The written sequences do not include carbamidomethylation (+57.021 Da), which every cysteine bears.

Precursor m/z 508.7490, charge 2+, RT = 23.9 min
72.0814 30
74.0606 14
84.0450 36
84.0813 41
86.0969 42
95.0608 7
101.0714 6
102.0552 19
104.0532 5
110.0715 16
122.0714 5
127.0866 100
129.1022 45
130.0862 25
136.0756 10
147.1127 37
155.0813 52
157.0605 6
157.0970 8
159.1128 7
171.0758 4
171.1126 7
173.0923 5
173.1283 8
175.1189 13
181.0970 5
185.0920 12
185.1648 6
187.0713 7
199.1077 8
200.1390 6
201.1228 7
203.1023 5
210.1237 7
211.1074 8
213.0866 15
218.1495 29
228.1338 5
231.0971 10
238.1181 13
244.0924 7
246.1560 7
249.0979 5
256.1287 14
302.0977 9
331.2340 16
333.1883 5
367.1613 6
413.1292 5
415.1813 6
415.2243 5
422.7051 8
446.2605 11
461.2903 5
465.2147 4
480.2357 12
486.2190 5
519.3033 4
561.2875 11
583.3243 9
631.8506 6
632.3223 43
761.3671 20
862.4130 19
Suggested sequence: GPTEADDLAK (0.99)
Molecular formula: C42H69N11O18; Monoisotopic mass: 1015.4822 Da; Precursor mass error: +1.2 ppm; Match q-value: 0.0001; Source protein: Glucose-6-phosphate 1-dehydrogenase (G6PD, A0A671W2T6); Residues whose order the peaks leave open: none
Explained peaks: 74.06 -> immonium T, 84.05 -> immonium E-H2O, 84.08 -> immonium K-NH3, 86.10 -> immonium L/I, 102.06 -> immonium E, 127.09 -> a2, 129.10 -> y1-H2O, 130.09 -> y1-NH3, 147.11 -> y1, 155.08 -> b2, 171.11 -> int. PT-CO, 181.10 -> int. PT-H2O, 187.07 -> int. AD, 199.11 -> int. PT, 200.14 -> y2-H2O, 201.12 -> y2-NH3, 203.10 -> int. TE-CO, 213.09 -> int. TE-H2O, 218.15 -> y2, 228.13 -> a3, 231.10 -> int. TE, 238.12 -> b3-H2O, 256.13 -> b3, 302.10 -> int. ADD, 331.23 -> y3, 367.16 -> b4-H2O, 415.18 -> int. ADDL, 422.71 -> y8-H2O^2, 446.26 -> y4, 480.24 -> y9^2, 561.29 -> y5, 632.32 -> y6, 761.37 -> y7, 862.41 -> y8

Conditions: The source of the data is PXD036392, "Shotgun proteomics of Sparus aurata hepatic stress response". Sample: Sparus aurata. Experimental condition: material: liver; trial: overcrowding; time: 54 days. Proteins were proteolysed with trypsin. Data acquired on Q Exactive.